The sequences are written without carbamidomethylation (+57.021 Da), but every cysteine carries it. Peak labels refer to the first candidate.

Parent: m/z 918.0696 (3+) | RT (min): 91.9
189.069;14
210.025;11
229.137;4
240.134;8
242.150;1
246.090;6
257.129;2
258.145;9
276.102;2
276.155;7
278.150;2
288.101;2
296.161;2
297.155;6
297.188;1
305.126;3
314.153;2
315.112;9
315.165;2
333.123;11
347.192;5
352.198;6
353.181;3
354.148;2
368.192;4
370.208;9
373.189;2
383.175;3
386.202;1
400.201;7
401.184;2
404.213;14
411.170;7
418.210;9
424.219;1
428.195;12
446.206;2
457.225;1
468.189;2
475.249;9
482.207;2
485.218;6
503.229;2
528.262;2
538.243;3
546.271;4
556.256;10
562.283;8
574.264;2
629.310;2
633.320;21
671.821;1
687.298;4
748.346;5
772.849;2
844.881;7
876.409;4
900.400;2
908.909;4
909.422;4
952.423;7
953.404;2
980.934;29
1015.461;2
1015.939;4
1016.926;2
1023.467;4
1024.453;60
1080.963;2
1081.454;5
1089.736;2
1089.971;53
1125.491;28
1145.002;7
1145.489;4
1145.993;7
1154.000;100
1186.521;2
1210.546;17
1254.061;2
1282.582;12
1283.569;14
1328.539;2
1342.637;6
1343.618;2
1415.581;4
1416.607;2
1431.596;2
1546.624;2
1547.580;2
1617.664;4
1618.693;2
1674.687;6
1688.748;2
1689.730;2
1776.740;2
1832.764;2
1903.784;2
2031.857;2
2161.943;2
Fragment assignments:
ion	m/z
y2 +EK	276.155
y3 +A	347.192
y4 +G	404.213
y5 +A	475.249
y6 +S	562.283
y7 +A	633.320
y8 +D	748.346
y9 +Q	876.409
y10 +F	1023.467
y12 +RY	1342.637
y12 2+	671.821
y14 2+ +SD	772.849
y16 +GS	1688.748
y16 2+	844.881
y17 2+ +Q	908.909
y18 2+ +S	952.423
y19 2+ +G	980.934
y20 2+ +S	1024.453
y21 2+ +M	1089.971
y22 2+ +A	1125.491
y23 2+ +G	1154.000
y24 2+ +L	1210.546
y25 2+ +S	1254.061
b2 +GM	189.069
b3 +G	246.090
b4 +S	333.123
b5 +L	446.206
b6 +G	503.229
b7 +A	574.264
y2-H2O	258.145
y4-H2O	386.202
y17-NH3 2+	900.400
y20-NH3 2+	1015.939
y21-H2O 2+	1080.963
y21-NH3 2+	1081.454
y23-H2O 2+	1145.002
y23-NH3 2+	1145.489
b4-H2O	315.112
b5-H2O	428.195
b6-H2O	485.218
b7-H2O	556.256
b8-H2O	687.298
a4	305.126
a5	418.210
a7	546.271
internal-LGA	242.150
internal-MGS	276.102
internal-GSLG	315.165
internal-LGAM	373.189
y23-NH3 2+ isotope	1145.993
Possible identities: {"GMGSLGAMSGSQGSSDRYFQDASAGAEK": "confident"}
Elemental formula: C111H174N34O44S2; Theoretical neutral mass: 2751.1865 Da; Mass error: +0.2 ppm; Intensity explained: 76%; Source protein: Inosine-5'-monophosphate dehydrogenase (guaB, Q9HXM5); Location: 386-413; Species: Pseudomonas aeruginosa; Measured neutral mass: 2751.187 Da; Order not fixed by the main ion series: G1-M2, G13-S14, S15-D16, R17-Y18, E27-K28

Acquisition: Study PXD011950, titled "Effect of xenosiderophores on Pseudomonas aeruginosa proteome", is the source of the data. Source species: Pseudomonas aeruginosa PAO1. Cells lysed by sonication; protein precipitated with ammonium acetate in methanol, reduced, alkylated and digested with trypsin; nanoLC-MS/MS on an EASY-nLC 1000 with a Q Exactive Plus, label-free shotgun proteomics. Protease: trypsin.